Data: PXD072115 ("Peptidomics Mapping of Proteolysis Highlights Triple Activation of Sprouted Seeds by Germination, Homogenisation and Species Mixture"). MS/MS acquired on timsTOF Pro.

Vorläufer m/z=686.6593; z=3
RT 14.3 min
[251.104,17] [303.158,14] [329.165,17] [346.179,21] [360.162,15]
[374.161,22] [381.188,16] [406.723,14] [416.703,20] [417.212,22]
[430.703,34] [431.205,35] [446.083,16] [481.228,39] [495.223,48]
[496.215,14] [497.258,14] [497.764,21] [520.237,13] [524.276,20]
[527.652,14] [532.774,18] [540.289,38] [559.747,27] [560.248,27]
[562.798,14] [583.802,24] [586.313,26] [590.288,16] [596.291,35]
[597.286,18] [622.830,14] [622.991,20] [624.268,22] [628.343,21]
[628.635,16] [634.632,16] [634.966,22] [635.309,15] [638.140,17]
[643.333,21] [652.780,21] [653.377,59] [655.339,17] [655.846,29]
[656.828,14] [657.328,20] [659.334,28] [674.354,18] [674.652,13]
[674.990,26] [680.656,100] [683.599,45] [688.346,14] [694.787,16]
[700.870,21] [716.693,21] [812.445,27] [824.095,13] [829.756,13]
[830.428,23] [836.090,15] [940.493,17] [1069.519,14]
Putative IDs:
1. GVDHSGGHLEEEGTIHVER, 99%
PTMs: none | Error: -0.1 ppm | Bonds covered: 11 of 18 | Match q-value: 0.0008 | Taxon: Cicer arietinum | Cleavage: one end was not made by the enzyme | Stretches of unproven order: G1-V2, H4-S5, G6-H8, H16-R19
Matched peaks: {"680.656": "precursor-H2O+++", "653.377": "y5", "495.223": "b10++", "540.289": "y4", "431.205": "b9++ 13C", "596.291": "y16+++", "430.703": "b9++", "560.248": "b11++ 13C", "559.747": "b11++", "374.161": "b8++", "634.966": "y17+++ 13C", "624.268": "b12++", "652.780": "b13++", "940.493": "y8", "634.632": "y17+++", "1069.519": "y9", "496.215": "b5"}